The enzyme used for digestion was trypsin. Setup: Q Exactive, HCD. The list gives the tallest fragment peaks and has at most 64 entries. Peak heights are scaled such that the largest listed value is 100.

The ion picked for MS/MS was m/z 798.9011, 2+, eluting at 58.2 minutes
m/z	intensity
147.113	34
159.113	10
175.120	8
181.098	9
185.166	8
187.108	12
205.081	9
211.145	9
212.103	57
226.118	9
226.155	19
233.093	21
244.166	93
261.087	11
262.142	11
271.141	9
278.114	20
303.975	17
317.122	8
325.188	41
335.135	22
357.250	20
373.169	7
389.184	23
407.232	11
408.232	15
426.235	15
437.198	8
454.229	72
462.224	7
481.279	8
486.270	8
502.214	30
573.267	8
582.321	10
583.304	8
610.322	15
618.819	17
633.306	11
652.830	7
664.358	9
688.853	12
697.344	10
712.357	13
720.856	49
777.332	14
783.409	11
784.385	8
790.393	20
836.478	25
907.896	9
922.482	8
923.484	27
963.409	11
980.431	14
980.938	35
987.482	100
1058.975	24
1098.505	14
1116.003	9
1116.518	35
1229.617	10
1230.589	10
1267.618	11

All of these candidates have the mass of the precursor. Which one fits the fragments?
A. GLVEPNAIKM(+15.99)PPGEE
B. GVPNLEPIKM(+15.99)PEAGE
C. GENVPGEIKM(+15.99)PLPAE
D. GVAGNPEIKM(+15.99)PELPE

Option B, GVPNLEPIKM(+15.99)PEAGE. Matched b and y ions by option: 2 for A, 9 for B, 0 for C and 1 for D.

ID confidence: 95%
Marked peaks: y2 205.08, y5 502.21, y7 777.33, y9 987.48, y10 1116.52, y11 1229.62, y13 2+ 720.86, b5 481.28, b6 610.32, y8-NH3 2+ 437.20, y9-CH4SO 923.48, y10-H2O 1098.51, y13-CH4SO 2+ 688.85, b12-NH3 2+ 652.83, a3 226.16, a6 582.32, prec-NH3 2+ 790.39, internal PNL 325.19, internal PNLE 454.23